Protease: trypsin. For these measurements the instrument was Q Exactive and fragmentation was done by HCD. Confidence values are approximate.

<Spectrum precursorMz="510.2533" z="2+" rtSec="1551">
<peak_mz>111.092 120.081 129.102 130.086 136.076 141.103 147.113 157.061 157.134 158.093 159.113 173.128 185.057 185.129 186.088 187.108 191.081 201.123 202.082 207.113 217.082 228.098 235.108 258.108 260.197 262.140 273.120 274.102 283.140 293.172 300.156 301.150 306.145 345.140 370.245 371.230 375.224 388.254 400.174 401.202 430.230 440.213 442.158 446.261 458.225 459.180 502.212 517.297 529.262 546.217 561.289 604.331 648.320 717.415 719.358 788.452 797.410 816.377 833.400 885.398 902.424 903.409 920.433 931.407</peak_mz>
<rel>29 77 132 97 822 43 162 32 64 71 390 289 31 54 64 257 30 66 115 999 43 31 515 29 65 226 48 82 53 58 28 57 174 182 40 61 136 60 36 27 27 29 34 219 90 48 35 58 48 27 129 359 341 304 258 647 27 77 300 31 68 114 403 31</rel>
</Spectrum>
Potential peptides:
#1 VSNASDALDK, probability 99%
Modified residues: none
Matched intensity: 40%
Cleavages seen: 9 of 9
Measured neutral mass: 1018.492 Da
Cleavage: one end was not made by the enzyme
Fragment annotation: 129.102 y1-H2O | 130.086 y1-NH3 | 147.113 y1 | 159.113 a2 | 187.108 b2 | 262.140 y2 | 273.120 internal SNA | 274.102 internal ASD | 283.140 b3-H2O | 300.156 internal DAL | 301.150 b3 | 345.140 internal ASDA | 375.224 y3 | 446.261 y4 | 561.289 y5 | 648.320 y6 | 719.358 y7 | 816.377 y8-NH3 | 833.400 y8 | 902.424 y9-H2O | 903.409 y9-NH3 | 920.433 y9